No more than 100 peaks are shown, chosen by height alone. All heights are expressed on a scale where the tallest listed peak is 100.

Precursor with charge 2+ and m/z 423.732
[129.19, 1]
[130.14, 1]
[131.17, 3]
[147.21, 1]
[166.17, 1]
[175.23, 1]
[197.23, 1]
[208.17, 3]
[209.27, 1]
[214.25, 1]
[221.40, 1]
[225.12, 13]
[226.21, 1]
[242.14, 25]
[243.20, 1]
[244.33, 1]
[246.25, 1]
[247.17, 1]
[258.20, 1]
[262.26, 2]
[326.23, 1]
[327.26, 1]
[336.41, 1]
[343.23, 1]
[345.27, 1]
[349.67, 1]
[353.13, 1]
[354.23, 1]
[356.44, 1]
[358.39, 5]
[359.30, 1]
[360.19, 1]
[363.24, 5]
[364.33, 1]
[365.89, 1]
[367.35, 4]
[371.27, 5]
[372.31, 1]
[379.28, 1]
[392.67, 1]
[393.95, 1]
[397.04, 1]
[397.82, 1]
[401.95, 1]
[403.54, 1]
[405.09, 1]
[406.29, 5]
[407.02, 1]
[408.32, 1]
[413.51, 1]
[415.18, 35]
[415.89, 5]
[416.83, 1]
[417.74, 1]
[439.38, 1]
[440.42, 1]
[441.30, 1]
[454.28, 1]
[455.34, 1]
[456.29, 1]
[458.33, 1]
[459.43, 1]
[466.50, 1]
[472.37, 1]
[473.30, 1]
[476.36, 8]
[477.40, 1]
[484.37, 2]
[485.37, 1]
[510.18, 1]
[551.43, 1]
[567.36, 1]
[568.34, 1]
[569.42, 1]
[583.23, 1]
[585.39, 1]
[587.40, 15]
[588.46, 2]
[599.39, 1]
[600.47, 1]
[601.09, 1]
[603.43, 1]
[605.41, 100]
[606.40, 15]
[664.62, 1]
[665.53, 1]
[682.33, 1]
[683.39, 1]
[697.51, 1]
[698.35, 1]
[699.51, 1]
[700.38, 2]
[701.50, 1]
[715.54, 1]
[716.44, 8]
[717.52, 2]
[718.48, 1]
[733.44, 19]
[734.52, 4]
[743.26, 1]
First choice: IQELTDK
Confidence: confident, 99%
Modifications: none
Molecular formula: C36H63N9O14
Monoisotopic mass: 845.4494 Da
Matched intensity: 85%
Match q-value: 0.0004
Residues whose order the peaks leave open: T5-D6
Peak labels:
- y3, 363.24
- y4, 476.36
- y5, 605.41
- y6, 733.44
- y6²⁺, 367.35
- b2, 242.14
- b3, 371.27
- b6, 700.38
- y5-H2O, 587.40
- y6-NH3, 716.44
- y6-H2O²⁺, 358.39
- b2-NH3, 225.12
- parent-H2O²⁺, 415.18
- y3+i, 364.33
- b3+i, 372.31
- y4+i, 477.40
- y5+i, 606.40
- b6+i, 701.50
- y6-NH3+i, 717.52
- y6+i, 734.52

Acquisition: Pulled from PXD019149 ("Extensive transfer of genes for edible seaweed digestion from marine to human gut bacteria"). Species sampled: Bacteroides thetaiotaomicron. enzyme=trypsin. Mass spectrometer: LTQ Orbitrap Classic. Fragmentation method: CID. Low-resolution MS/MS; allow 0.5 m/z on fragment masses.